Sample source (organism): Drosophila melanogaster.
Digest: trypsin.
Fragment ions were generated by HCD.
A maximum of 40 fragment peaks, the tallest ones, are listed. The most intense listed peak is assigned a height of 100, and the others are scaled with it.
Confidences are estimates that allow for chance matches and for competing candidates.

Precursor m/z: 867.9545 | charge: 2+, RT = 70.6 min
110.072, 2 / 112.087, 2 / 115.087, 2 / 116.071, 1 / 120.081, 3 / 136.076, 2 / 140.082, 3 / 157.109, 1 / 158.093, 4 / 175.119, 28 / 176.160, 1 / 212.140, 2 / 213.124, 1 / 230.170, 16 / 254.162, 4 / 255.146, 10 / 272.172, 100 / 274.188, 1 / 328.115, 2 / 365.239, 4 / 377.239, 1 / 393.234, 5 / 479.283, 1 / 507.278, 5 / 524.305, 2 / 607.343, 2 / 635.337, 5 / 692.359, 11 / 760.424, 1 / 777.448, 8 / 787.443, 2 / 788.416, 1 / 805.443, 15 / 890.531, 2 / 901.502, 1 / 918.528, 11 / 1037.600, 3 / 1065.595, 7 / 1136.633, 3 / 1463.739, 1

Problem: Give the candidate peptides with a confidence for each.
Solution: (tmt)-YNQGLLFAPDDPR (secure)

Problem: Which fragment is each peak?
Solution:
y1 175.119
y2 272.172
b1 393.234
b2 507.278
b3 635.337
b4 692.359
b5 805.443
b6 918.528
b7 1065.595
b8 1136.633
b11 1463.739
y1-18 157.109
y1-17 158.093
y2-18 254.162
y2-17 255.146
b5-17 788.416
b6-17 901.502
a1 365.239
a2 479.283
a3 607.343
a5 777.448
a6 890.531
a7 1037.600
int. PDD 328.115
R-17 immonium 112.087
F immonium 120.081
Y immonium 136.076
whole tag 230.170